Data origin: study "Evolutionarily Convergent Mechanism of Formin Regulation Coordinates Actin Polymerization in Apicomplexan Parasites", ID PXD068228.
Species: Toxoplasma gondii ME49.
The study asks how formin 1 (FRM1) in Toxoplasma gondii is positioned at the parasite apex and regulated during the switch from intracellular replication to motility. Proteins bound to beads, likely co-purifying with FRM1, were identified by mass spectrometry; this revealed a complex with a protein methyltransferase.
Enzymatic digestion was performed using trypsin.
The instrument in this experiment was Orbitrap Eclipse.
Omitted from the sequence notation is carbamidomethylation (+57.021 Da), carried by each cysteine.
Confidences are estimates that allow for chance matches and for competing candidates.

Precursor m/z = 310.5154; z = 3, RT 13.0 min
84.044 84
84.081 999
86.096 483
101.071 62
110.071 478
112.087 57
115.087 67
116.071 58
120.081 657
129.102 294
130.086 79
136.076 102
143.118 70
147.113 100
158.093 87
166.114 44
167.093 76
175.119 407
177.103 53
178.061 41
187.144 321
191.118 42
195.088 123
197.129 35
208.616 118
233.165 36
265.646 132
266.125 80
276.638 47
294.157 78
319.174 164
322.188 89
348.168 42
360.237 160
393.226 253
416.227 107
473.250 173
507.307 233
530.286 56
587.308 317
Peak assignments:
* 175.12 = y1+ +R
* 322.19 = y2+ +F
* 393.23 = y3+ +A
* 530.29 = y4+ +H
* 265.65 = y4++
* 587.31 = y5+ +G
* 294.16 = y5++
* 158.09 = y1-NH3+
* 167.09 = GH-CO internal
* 195.09 = GH internal
* 266.13 = GHA internal
* 84.08 = immonium K-NH3
* 86.10 = immonium L/I
* 110.07 = immonium H
* 112.09 = immonium R-NH3
* 120.08 = immonium F
Leading candidate: KTLGHAFR
Posterior probability: 99%
Theoretical neutral mass: 928.5243 Da
Matched intensity: 63%
Cleavages seen: 5 of 7
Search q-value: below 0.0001
From protein: 60S ribosomal protein L7a, putative (TGME49_313560, A0A125YHF9)
Residues: 120-127
Organism: Toxoplasma gondii
Precursor neutral mass: 928.524 Da
Residues whose order the peaks leave open: K1-L3